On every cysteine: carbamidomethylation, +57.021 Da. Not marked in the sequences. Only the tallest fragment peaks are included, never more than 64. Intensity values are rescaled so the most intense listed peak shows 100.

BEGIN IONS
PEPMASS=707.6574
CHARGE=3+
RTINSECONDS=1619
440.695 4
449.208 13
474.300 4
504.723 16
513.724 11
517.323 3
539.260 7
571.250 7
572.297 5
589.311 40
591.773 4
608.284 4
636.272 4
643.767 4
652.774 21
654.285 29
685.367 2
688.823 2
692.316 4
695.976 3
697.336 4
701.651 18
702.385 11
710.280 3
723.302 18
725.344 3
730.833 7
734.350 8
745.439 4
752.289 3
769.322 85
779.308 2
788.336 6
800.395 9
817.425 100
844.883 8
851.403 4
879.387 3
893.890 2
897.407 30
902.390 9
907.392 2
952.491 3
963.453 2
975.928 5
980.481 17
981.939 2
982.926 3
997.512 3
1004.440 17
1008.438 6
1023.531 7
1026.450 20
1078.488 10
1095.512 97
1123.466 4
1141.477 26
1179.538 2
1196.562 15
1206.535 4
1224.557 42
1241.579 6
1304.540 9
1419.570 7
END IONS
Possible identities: {"RIGFDLDYDEKDS[Formyl]SYNR": "85%"}
Elemental formula: C91H133N25O34; Calculated mass: 2119.9447 Da; Mass error: +2.7 ppm; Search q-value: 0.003; Precursor neutral mass: 2119.950 Da; Order not shown by the fragments: I2-D5, K11-D12, S14-R17
Peak assignments: {"y7-NH3^2+": 440.695, "y7^2+": 449.208, "y8-H2O^2+": 504.723, "y8^2+": 513.724, "y4": 539.260, "b5": 589.311, "y5-H2O": 636.272, "y10-H2O^2+": 643.767, "y10^2+": 652.774, "y5": 654.285, "b6-NH3": 685.367, "prec-H2O^3+": 701.651, "b12-H2O^2+": 725.344, "b12^2+": 734.350, "y6-NH3": 752.289, "b7-NH3": 800.395, "b7": 817.425, "y7": 897.407, "a8": 952.491, "b8-NH3": 963.453, "b8": 980.481, "y16^2+": 982.926, "y8-H2O": 1008.438, "y8": 1026.450, "b9-NH3": 1078.488, "b9": 1095.512, "y9-H2O": 1123.466, "y9": 1141.477, "a10": 1196.562, "b10-H2O": 1206.535, "b10": 1224.557, "y10": 1304.540, "y11": 1419.570}

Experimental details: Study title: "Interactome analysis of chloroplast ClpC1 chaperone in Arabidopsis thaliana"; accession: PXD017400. Organism(s): Arabidopsis thaliana. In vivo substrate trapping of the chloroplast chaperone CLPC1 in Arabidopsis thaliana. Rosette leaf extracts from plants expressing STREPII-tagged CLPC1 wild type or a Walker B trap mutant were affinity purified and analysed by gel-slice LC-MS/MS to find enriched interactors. Experimental condition: material: rosette leaf, StrepTactin affinity eluate. Proteins were cut into peptides with trypsin. Instrument used: Q Exactive.